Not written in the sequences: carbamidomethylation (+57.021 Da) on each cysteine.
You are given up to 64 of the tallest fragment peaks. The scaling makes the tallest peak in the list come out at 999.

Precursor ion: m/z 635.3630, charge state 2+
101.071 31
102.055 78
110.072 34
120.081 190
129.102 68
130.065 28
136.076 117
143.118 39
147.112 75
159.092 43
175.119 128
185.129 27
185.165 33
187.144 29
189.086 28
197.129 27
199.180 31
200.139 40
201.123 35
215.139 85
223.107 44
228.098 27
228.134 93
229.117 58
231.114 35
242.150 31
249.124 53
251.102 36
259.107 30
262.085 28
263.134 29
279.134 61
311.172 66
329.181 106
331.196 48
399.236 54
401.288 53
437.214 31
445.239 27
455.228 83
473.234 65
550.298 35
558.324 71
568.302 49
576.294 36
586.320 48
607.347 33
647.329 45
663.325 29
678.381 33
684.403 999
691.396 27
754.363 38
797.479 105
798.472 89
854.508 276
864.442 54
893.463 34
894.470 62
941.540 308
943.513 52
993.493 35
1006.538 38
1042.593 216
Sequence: GGITSGIPADLIR (confidence 99%)
Mods: none
Formula: C55H96N16O18
Calculated monoisotopic mass: 1268.7089 Da
Precursor mass error: +2.0 ppm
Matched intensity: 60%
Precursor neutral mass: 1268.711 Da
Identified fragments: 175.119 = y1, 401.288 = y3, 684.403 = y6, 797.479 = y7, 854.508 = y8, 941.540 = y9, 1042.593 = y10, 228.134 = b3, 329.181 = b4, 473.234 = b6, 586.320 = b7, 311.172 = b4-H2O, 455.228 = b6-H2O, 200.139 = a3, 445.239 = a6, 558.324 = a7, 187.144 = internal IT-CO, 189.086 = internal TS, 197.129 = internal IT-H2O, 201.123 = internal DL-CO, 215.139 = internal IT, 229.117 = internal DL

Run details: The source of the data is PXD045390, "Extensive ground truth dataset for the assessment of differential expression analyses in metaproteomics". Proteins were cut into peptides with trypsin. Acquired on Orbitrap Exploris 480 with HCD.